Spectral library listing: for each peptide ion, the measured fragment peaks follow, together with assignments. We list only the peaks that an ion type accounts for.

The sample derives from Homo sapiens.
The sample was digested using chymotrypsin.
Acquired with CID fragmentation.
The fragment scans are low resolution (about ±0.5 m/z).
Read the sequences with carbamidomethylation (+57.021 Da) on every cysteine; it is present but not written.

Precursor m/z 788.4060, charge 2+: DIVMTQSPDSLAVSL
1358.61=47% b13 M+1;
1357.61=77% b13;
1259.68=20% b12 M+1;
1258.58=62% b12;
1249.65=13% y12 M+1;
1248.57=16% y12;
1187.50=13% b11;
1118.50=12% y11 M+1;
1117.54=42% y11;
1099.57=10% y11-H2O;
1016.52=15% y10;
889.49=28% y9 M+1;
888.50=100% y9;
801.47=42% y8;
779.27=55% prec-H2O(2+);
776.22=22% b7 M+1;
775.33=39% b7;
757.36=23% b7-H2O;
688.33=72% b6;
670.40=44% b6-H2O;
560.18=20% b5;
459.27=35% b4;
389.30=10% y4;
328.14=27% b3;
318.27=11% y3
Posterior probability: 0.90